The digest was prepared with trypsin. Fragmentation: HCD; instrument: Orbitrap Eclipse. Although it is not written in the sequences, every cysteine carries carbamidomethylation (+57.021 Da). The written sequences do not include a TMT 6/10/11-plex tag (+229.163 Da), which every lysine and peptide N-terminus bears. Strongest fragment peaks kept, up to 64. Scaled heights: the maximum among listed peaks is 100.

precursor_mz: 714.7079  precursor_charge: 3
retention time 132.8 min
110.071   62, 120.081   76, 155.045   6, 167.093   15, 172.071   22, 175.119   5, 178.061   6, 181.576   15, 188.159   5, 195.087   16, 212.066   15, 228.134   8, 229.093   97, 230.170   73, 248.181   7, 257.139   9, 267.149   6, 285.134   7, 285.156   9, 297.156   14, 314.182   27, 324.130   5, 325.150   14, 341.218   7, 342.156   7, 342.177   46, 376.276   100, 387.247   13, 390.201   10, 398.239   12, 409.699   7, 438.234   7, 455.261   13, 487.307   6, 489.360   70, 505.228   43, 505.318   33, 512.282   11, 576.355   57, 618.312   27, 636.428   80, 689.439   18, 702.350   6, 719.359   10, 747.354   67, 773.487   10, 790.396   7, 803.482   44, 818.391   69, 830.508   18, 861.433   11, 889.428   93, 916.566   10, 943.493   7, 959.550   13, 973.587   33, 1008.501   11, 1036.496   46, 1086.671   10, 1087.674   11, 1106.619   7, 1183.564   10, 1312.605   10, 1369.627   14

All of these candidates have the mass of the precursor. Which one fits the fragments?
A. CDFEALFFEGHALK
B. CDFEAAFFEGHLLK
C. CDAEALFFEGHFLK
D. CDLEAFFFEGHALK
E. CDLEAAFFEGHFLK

CDLEAAFFEGHFLK, option E. b and y ions that find a matching peak: 4 for A, 4 for B, 15 for C, 7 for D and 18 for E.

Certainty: almost certain, 99%
Fragment annotation: 376.276 is y1; 489.360 is y2; 636.428 is y3; 773.487 is y4; 387.247 is y4(2+); 830.508 is y5; 959.550 is y6; 1106.619 is y7; 390.201 is b1; 505.228 is b2; 618.312 is b3; 747.354 is b4; 818.391 is b5; 889.428 is b6; 1036.496 is b7; 1183.564 is b8; 1312.605 is b9; 1369.627 is b10; 719.359 is a4; 790.396 is a5; 861.433 is a6; 1008.501 is a7; 167.093 is internal GH-CO; 195.087 is internal GH; 257.139 is internal HF-CO; 285.134 is internal HF; 324.130 is internal EGH; 342.156 is internal GHF; 110.071 is immonium H; 120.081 is immonium F; 230.170 is intact tag